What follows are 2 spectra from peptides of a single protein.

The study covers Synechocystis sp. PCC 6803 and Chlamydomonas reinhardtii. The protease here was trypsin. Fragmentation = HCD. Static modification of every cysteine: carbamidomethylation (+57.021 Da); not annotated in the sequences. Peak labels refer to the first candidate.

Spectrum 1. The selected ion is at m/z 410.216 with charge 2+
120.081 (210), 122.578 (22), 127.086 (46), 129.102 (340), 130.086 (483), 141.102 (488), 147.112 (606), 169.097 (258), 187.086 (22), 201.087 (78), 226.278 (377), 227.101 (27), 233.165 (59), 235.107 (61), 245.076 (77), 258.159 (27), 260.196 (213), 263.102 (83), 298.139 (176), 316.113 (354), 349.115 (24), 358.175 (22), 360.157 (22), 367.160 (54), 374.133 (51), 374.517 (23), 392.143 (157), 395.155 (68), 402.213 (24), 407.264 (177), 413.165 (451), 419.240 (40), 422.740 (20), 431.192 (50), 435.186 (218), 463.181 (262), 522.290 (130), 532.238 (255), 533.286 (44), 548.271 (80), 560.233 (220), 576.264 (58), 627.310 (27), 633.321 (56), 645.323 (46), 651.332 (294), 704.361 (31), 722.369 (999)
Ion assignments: {"147.11": "y(1) +K", "260.20": "y(2) +I", "407.26": "y(3) +F", "522.29": "y(4) +D", "651.33": "y(5) +E", "722.37": "y(6) +A", "169.10": "b(2) +PA", "298.14": "b(3) +E", "413.17": "b(4) +D", "560.23": "b(5) +F", "129.10": "y(1)-H2O", "130.09": "y(1)-NH3", "633.32": "y(5)-H2O", "704.36": "y(6)-H2O", "395.16": "b(4)-H2O", "141.10": "a(2)", "532.24": "a(5)", "201.09": "int(AE)", "235.11": "int(DF-CO)", "245.08": "int(ED)", "263.10": "int(DF)", "316.11": "int(AED)", "374.13": "int(EDF-H2O)", "392.14": "int(EDF)", "463.18": "int(AEDF)", "120.08": "immonium F"}
ID: PAEDFIK
Confidence: near certain, 99%
Next best: n/a

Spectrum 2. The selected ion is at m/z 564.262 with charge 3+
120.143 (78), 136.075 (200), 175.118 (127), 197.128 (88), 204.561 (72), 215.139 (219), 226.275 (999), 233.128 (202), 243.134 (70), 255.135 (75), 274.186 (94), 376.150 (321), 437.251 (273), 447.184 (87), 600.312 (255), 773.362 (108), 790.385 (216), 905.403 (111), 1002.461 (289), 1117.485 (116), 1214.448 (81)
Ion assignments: {"175.12": "y(1) +R", "274.19": "y(2) +V", "437.25": "y(3) +Y", "600.31": "y(4) +Y", "790.39": "y(5) +W[+3.9949]", "905.40": "y(6) +D", "1002.46": "y(7) +P", "1117.49": "y(8) +D", "243.13": "b(2) +EL", "773.36": "y(5)-NH3", "215.14": "a(2)", "376.15": "int(PYD)", "447.18": "int(APYD)", "136.08": "immonium Y"}
ID: ELAPYDPDW[+3.9949]YYVR
Confidence: very likely, 90%
Next best: n/a

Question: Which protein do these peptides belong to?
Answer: Small ribosomal subunit protein eS19 (CHLRE_02g106600v5, A8I403, Chlamydomonas reinhardtii).

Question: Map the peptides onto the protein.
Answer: PAEDFIK (13-19), ELAPYDPDWYYVR (47-59).

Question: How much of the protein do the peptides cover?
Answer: Residue count: 20 covered of 150 total (13%).